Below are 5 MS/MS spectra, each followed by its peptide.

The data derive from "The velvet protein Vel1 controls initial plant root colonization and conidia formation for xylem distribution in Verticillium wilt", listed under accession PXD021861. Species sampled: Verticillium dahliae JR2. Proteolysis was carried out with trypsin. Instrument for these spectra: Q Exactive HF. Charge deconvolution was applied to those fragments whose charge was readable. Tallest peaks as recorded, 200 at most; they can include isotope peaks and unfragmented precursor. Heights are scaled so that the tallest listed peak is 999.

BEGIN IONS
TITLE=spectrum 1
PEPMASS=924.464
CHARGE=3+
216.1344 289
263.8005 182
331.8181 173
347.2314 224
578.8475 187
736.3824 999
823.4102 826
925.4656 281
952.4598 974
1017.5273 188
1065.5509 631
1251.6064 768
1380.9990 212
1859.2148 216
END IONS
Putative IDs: {"FTSKPGQASLLQDFGELESPYETVK": 0.90}
Observed mass: 2770.370 Da
Annotated peaks:
* 216.1344 = internal SK
* 347.2314 = y3
* 736.3824 = y6
* 823.4102 = y7
* 952.4598 = y8
* 1017.5273 = b10
* 1065.5509 = y9
* 1251.6064 = y11

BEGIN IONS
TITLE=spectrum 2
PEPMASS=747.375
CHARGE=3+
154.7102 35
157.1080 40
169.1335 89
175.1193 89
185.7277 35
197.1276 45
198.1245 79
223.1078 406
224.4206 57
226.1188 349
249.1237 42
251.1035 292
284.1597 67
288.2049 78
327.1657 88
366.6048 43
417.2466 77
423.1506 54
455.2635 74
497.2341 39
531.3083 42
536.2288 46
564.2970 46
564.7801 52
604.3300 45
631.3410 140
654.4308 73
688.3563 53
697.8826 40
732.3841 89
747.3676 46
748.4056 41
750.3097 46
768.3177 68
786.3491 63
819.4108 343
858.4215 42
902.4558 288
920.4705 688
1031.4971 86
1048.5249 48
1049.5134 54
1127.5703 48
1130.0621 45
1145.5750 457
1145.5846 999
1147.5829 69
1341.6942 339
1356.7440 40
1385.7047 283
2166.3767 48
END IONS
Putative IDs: {"SYLDSYGIPVPQTSTVDELR": 0.99}
Taxon: Verticillium dahliae | Observed mass: 2239.103 Da
Annotated peaks:
* 157.1080 = y1-H2O
* 169.1335 = internal PV-CO
* 175.1193 = y1
* 197.1276 = internal PV
* 198.1245 = internal PQ-CO
* 223.1078 = a2
* 226.1188 = internal PQ
* 251.1035 = b2
* 288.2049 = y2
* 327.1657 = internal PQT
* 417.2466 = y3
* 423.1506 = internal DSYG
* 564.2970 = y10-H2O^2
* 564.7801 = y10-NH3^2
* 631.3410 = y5
* 732.3841 = y6
* 768.3177 = b7-H2O
* 819.4108 = y7
* 902.4558 = y8-H2O
* 920.4705 = y8
* 1031.4971 = y9-NH3
* 1048.5249 = y9
* 1127.5703 = y10-H2O
* 1145.5750 = y10
* 1341.6942 = y12

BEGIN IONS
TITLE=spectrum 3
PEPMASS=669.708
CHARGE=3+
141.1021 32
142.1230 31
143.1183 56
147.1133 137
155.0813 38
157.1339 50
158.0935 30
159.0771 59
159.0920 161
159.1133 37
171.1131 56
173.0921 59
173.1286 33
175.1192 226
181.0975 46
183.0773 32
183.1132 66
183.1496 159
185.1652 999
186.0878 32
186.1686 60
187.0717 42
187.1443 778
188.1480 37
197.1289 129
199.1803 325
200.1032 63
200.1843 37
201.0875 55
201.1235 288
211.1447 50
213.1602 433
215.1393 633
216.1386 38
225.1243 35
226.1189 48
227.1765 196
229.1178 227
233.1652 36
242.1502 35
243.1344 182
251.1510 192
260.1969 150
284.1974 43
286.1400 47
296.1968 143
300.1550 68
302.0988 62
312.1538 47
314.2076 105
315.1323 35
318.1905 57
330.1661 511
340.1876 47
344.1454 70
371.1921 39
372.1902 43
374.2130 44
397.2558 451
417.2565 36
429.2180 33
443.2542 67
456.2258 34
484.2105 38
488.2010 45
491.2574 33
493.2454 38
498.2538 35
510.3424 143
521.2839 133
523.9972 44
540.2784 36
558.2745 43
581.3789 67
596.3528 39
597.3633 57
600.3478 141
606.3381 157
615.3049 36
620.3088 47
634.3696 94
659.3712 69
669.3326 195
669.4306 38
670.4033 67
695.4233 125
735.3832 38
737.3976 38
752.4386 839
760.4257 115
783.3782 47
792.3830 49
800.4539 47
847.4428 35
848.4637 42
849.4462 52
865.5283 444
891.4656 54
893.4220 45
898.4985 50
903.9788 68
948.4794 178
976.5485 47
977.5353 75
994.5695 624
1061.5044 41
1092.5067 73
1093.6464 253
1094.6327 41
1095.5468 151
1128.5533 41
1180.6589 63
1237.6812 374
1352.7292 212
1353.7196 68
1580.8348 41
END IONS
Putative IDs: {"VITLDLDGSVELGNAIHIK": 0.99}
Observed mass: 2006.102 Da
Annotated peaks:
* 143.1183 = internal LG-CO
* 147.1133 = y1
* 158.0935 = internal NA-CO
* 171.1131 = internal LG
* 185.1652 = a2
* 186.0878 = internal NA
* 186.1686 = a2 13C
* 187.1443 = internal IT-CO
* 188.1480 = internal IT-CO 13C
* 197.1289 = internal IT-H2O
* 201.1235 = internal LD-CO
* 213.1602 = b2
* 215.1393 = internal IT
* 225.1243 = internal EL-H2O
* 229.1178 = internal LD
* 243.1344 = internal EL
* 251.1510 = internal IH
* 260.1969 = y2
* 286.1400 = internal LDG
* 296.1968 = b3-H2O
* 300.1550 = internal ELG
* 312.1538 = internal TLD-H2O
* 314.2076 = b3
* 330.1661 = internal TLD
* 344.1454 = internal DLD
* 397.2558 = y3
* 443.2542 = internal ITLD
* 510.3424 = y4
* 581.3789 = y5
* 695.4233 = y6
* 752.4386 = y7
* 865.5283 = y8
* 976.5485 = y9-H2O
* 977.5353 = y9-NH3
* 994.5695 = y9
* 1093.6464 = y10
* 1180.6589 = y11
* 1237.6812 = y12
* 1352.7292 = y13
* 1580.8348 = y15

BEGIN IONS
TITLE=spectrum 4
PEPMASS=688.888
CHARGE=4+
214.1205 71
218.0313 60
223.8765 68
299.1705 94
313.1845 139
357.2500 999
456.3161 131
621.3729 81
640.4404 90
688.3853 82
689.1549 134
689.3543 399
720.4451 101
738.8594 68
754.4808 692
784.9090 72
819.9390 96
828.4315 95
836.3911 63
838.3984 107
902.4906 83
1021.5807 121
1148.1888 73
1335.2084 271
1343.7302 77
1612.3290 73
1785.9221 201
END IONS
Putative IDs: {"VGLLHTVSTLPSHPESFPVNALVPIK": 0.90}
Taxon: Verticillium dahliae | Observed mass: 2751.523 Da
Annotated peaks:
* 214.1205 = internal VN
* 299.1705 = internal NAL
* 357.2500 = y3
* 456.3161 = y4
* 621.3729 = b6
* 640.4404 = y6
* 720.4451 = b7
* 754.4808 = y7
* 828.4315 = b16^2

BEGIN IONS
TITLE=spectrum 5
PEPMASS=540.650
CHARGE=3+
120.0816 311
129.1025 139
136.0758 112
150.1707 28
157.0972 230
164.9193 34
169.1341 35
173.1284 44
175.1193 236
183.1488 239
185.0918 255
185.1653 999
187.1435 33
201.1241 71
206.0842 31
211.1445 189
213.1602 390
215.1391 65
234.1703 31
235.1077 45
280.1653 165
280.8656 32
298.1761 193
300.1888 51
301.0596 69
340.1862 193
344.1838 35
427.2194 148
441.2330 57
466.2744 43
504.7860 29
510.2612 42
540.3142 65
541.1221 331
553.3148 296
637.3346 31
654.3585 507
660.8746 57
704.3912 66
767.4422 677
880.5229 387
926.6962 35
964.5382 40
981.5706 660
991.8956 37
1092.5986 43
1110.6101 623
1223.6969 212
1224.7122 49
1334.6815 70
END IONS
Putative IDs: {"VISPLETLLTSYKR": 0.99}
Observed mass: 1618.928 Da
Annotated peaks:
* 136.0758 = Imm-Y
* 157.0972 = internal SP-CO
* 173.1284 = internal IS-CO
* 175.1193 = y1
* 183.1488 = internal PL-CO
* 185.0918 = internal SP
* 185.1653 = a2
* 187.1435 = internal TL-CO
* 201.1241 = internal IS
* 211.1445 = internal PL
* 213.1602 = b2
* 215.1391 = internal TL
* 280.1653 = internal ISP-H2O
* 298.1761 = internal ISP
* 300.1888 = b3
* 340.1862 = internal PLE
* 344.1838 = internal LET
* 427.2194 = internal SPLE
* 441.2330 = internal PLET
* 466.2744 = y3
* 553.3148 = y4
* 637.3346 = y5-NH3
* 654.3585 = y5
* 660.8746 = y11^2
* 704.3912 = y12^2
* 767.4422 = y6
* 880.5229 = y7
* 964.5382 = y8-NH3
* 981.5706 = y8
* 1092.5986 = y9-H2O
* 1110.6101 = y9
* 1223.6969 = y10